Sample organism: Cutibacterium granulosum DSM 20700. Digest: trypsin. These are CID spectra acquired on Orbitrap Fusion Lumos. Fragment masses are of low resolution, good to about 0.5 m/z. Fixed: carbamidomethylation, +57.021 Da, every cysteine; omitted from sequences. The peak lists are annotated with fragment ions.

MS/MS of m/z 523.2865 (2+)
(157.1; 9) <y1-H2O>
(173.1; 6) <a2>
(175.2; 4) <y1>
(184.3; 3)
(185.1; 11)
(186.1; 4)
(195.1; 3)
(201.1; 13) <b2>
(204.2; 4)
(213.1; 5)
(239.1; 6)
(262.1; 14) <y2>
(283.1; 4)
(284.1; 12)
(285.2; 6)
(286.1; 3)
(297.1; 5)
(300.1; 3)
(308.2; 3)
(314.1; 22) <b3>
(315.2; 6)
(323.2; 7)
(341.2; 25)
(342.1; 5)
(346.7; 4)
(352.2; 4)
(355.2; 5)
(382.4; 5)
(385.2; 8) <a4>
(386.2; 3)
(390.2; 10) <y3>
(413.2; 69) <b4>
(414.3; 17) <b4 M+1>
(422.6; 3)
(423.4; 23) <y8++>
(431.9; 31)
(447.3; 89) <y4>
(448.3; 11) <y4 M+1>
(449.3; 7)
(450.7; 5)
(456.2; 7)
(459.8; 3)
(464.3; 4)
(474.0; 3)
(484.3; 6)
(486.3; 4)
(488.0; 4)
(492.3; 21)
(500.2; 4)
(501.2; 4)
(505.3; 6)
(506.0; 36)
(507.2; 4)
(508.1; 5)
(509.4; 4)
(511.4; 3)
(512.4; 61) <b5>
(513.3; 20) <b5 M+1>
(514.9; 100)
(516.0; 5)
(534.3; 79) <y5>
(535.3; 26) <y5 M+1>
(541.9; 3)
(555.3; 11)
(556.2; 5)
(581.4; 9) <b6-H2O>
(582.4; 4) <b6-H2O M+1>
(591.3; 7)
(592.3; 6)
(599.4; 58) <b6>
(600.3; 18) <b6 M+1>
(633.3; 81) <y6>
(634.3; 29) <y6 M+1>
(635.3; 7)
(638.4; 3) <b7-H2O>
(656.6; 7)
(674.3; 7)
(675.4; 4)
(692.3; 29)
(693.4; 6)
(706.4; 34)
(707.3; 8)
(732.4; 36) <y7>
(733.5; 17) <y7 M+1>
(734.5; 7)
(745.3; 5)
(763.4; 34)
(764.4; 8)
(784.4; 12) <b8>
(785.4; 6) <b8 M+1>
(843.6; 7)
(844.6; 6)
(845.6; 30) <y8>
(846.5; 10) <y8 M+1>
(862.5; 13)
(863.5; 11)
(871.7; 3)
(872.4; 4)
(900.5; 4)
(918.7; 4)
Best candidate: AEIVVSGQSR
Confidence: almost certain
Elemental formula: C43H76N14O16; Matched intensity: 55%; Bond coverage: 8 of 9; Organism: Cutibacterium granulosum; Precursor neutral mass: 1044.558 Da; Stretches of unproven order: A1-E2